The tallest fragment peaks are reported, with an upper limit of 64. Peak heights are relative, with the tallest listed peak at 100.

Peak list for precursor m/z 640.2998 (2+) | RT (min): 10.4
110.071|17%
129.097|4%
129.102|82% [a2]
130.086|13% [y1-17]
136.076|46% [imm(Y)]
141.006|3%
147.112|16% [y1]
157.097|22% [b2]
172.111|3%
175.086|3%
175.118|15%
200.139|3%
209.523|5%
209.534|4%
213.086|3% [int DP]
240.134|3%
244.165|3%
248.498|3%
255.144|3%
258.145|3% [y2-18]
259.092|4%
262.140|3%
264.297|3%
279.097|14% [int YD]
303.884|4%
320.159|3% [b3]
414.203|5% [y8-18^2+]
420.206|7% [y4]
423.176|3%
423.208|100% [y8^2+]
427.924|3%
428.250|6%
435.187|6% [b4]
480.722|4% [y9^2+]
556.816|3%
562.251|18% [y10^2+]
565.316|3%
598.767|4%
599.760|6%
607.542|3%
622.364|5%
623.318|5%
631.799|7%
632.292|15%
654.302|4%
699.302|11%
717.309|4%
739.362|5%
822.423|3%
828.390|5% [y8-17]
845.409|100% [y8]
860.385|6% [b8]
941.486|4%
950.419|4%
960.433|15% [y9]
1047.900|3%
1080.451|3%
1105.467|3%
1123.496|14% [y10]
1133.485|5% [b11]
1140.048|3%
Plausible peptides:
* GVYDPGRDGSEK (0.90)
Calculated mass: 1278.5840 Da
Bonds covered: 5 of 11
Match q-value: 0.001
Protein: RING finger protein 11 (RNF11, Q9Y3C5)
Residues: 83-94
Precursor neutral mass: 1278.585 Da
Order not fixed by the main ion series: G1-V2, P5-D8, G9-E11

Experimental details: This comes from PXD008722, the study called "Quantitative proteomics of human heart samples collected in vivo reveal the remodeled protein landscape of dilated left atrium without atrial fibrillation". Species: Homo sapiens. Recorded for this sample: material: right atrium biopsy; clinical group: mitral valve regurgitation; fraction: 7. The protein sample was treated with trypsin for digestion. Mass spectrometer: Q Exactive. Fragmentation method: HCD.